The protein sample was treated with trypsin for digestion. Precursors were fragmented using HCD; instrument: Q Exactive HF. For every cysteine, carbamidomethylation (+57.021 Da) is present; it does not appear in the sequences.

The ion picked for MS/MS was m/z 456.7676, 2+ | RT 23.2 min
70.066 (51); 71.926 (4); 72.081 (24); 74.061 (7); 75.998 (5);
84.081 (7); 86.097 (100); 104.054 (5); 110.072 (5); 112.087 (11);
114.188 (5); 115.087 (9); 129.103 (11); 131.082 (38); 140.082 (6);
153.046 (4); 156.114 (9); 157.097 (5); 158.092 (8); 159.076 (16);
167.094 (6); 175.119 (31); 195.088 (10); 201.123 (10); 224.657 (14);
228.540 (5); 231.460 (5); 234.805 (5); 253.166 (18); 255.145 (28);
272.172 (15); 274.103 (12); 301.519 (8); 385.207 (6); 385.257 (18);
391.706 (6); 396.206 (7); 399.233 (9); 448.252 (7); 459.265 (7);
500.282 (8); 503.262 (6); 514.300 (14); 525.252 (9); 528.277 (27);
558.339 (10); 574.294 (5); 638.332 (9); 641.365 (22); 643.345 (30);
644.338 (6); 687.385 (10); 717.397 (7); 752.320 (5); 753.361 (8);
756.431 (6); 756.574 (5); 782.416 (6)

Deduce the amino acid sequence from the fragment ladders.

Precursor at m/z 456.7676 and 2+, hence neutral mass 911.521 Da.

y-ion series, C-terminus onward, starting at 19.018 (water plus a proton):
y1 175.119: +156.101 = R
y2 272.172: +97.053 = P
y3 385.257: +113.085 = L/I
y4 514.300: +129.043 = E
y5 643.345: +129.045 = E
Between the last y ion and the whole peptide (MH+): 269.18 = a gap (could be L/I + R, in either order)

Series: b; read from: N-terminus; start: a proton (1.007):
b 399.233: +398.226 = an unresolved gap
b 528.277: +129.044 = E
b 641.365: +113.088 = L/I
Gap from the last b ion to MH+ - H2O: 253.15 = a gap (could be P + R, in either order)

Sequence with mass gaps: [269.18]EELPR. I and L are not distinguished.

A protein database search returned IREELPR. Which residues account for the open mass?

269.18: IR, 269.185 by calculation
The whole peptide comes to 911.519 Da, against 911.521 measured.

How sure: secure
Peak identities: 86.097 imm. L/I, 70.066 imm. P, 175.119 y1, 643.345 y5, 255.145 y2-NH3, 528.277 b4, 641.365 b5, 385.257 y3, 253.166 b2-NH3, 272.172 y2, 514.300 y4, 112.087 imm. R-NH3, 399.233 b3, 500.282 a4, 158.092 y1-NH3, 448.252 p-NH3(2+), 782.416 y6-NH3